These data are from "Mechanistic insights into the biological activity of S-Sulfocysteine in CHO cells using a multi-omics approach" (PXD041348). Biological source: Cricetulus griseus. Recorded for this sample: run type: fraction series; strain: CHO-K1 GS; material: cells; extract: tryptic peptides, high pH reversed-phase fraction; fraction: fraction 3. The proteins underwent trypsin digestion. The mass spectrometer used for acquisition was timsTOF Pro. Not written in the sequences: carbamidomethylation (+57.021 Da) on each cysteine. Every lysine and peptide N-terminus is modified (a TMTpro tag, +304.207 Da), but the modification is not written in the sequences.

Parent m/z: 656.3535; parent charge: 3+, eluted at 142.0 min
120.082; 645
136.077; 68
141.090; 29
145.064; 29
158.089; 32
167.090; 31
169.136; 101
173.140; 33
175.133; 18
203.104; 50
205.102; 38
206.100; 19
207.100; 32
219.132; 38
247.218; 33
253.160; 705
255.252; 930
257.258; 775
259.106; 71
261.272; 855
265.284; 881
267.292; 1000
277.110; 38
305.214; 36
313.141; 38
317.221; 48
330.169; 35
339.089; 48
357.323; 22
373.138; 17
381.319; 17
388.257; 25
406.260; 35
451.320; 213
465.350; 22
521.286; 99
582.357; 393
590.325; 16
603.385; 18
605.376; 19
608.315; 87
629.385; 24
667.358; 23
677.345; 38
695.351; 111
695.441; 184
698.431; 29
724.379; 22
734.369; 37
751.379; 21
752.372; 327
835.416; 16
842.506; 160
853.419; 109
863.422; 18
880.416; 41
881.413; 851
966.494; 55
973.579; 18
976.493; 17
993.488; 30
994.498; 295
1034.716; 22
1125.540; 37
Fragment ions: {"881.413": "b6", "120.082": "immonium F", "582.357": "y2", "752.372": "b5", "994.498": "b7", "451.320": "y1", "695.441": "y3", "842.506": "y4", "695.351": "b4", "853.419": "a6", "521.286": "b2", "608.315": "b3", "677.345": "b4-H2O", "1125.540": "b8", "305.214": "cleaved tag", "406.260": "b1", "667.358": "a4", "724.379": "a5", "976.493": "b7-H2O"}
Call: TDSSGELMFLMK, firm, 99%
Molecular formula: C74[13C]14H145N15[15N]4O26S2 | Matched intensity: 36% | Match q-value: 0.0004 | Neutral mass: 1966.039 Da | Residues the ladder does not order: none